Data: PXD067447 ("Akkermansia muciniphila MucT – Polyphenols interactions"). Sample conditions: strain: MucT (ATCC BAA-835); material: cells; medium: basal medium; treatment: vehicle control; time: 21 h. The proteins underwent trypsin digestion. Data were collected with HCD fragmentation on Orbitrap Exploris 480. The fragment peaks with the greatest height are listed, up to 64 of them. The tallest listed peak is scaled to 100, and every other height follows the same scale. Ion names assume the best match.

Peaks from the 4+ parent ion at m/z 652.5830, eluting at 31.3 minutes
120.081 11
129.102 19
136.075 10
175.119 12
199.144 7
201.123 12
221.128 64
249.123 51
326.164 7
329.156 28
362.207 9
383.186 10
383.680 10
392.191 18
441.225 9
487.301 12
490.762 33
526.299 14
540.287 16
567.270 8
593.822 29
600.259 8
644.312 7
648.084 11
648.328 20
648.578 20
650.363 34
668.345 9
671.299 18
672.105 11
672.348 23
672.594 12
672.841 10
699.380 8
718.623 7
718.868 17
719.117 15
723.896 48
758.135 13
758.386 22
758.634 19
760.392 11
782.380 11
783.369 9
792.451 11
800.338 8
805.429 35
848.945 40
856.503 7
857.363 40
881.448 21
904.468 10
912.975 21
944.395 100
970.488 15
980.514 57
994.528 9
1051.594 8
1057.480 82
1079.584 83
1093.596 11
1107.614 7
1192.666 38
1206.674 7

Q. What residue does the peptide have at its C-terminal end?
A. Arginine, R.

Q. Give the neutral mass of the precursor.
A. First m/z − 1.00728, then × 4: 2606.303 Da.

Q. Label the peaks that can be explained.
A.
- immonium F, 120.081
- immonium Y, 136.075
- y1, 175.119
- b6-NH3++, 326.164
- b3, 329.156
- b7-H2O++, 383.186
- b7-NH3++, 383.680
- b7++, 392.191
- y4, 487.301
- y10++, 593.822
- parent-H2O++++, 648.084
- parent-NH3++++, 648.328
- parent-NH3++++ 13C, 648.578
- y11++, 650.363
- b6, 668.345
- y6, 699.380
- y12++, 723.896
- y19+++, 760.392
- b7, 783.369
- y13++, 805.429
- y14++, 848.945
- y15-NH3++, 904.468
- y15++, 912.975
- y16++, 970.488

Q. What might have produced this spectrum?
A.
1. GRDPNKDQSYFLSLMRPDQIAR [99%]
Probably co-isolated: TFLSGEAMYMR/2 at m/z 653.30, with b2 249.123, b3 362.207, y4 600.259, y5 671.299, y6 800.338, y7 857.363, y8 944.395, y9 1057.480